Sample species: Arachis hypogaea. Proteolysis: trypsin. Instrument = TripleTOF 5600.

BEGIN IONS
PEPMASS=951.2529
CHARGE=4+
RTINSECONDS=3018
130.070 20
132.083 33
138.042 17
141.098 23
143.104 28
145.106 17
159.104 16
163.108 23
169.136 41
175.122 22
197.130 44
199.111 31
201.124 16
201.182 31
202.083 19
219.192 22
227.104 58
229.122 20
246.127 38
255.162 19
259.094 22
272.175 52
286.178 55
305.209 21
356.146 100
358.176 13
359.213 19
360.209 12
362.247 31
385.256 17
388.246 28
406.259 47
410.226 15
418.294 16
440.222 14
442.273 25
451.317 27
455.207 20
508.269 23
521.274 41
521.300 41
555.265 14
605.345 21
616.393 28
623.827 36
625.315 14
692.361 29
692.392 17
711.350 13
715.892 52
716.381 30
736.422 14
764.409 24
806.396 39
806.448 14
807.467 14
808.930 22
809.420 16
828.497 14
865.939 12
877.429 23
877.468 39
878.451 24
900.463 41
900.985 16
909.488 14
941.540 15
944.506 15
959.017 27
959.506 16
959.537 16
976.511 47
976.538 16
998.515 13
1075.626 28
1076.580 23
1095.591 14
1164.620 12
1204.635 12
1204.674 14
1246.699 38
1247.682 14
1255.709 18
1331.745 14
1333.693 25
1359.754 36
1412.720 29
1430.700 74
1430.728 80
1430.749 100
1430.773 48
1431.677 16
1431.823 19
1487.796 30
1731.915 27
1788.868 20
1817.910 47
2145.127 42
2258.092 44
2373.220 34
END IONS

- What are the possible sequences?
  1. [+304.2054]-TDSRPSIANLAGENSVIDNLPEEVVANSYGLPR (99%)

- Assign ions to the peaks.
  y1 at 175.122; y2 at 272.175; int. PEE at 356.146; y3 at 385.256; b1 at 406.259; y4 at 442.273; y5 at 605.345; b9^2 at 623.827; int. PEEVVA at 625.315; y6 at 692.361; b11^2 at 715.892; a4 at 736.422; b4 at 764.409; b13^2 at 808.930; b14^2 at 865.939; y8 at 877.468; b15-H2O^2 at 900.463; b16^2 at 959.017; y9-NH3 at 959.506; y9 at 976.511; y11 at 1204.635; y12 at 1333.693; b10 at 1359.754; y13-H2O at 1412.720; y13 at 1430.728; b11 at 1430.773; b12 at 1487.796; b15 at 1817.910; b18 at 2145.127

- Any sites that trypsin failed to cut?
  No site was missed.

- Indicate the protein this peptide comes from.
  Arachin Arah3 isoform (B5TYU1), residues 471 to 503 (other genes whose proteins hold it: 1).

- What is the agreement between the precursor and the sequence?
  Calculation gives m/z 951.2445, hence an error of +8.9 ppm.

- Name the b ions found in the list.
  b1, b4, b9, b10, b11, b12, b13, b14, b15, b16 and b18.